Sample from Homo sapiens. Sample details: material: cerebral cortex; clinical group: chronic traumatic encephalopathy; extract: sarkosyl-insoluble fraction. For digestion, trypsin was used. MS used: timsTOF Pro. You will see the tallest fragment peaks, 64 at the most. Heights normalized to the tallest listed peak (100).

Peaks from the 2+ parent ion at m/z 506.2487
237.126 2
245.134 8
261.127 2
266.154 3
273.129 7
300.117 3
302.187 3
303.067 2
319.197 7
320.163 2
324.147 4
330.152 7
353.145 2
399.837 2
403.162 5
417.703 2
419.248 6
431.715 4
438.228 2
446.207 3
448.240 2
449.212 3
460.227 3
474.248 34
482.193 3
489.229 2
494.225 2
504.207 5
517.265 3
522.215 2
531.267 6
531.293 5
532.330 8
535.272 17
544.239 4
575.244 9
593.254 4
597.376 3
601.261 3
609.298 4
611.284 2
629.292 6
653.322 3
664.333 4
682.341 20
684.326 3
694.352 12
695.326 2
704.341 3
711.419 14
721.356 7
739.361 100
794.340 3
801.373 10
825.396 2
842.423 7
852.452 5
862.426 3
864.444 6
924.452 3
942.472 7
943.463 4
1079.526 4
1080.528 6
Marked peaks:
319.20	y3 +TAK
448.24	y4 +E
535.27	y5 +S
682.34	y6 +F
739.36	y7 +G
852.45	y8 +I
273.13	b2 +[Formyl]-MI
330.15	b3 +G
794.34	b7
517.27	y5-H2O
664.33	y6-H2O
721.36	y7-H2O
245.13	a2
Top candidate: [Formyl]-MIGFSETAK - 85%; else none of these - 15%
Mods: formylation on the N-terminus; Molecular formula: C44H70N10O15S; Monoisotopic mass: 1010.4743 Da; Mass error: +8.5 ppm; Protein: Vesicle-fusing ATPase (NSF, P46459); Species: Homo sapiens; Neutral mass: 1010.483 Da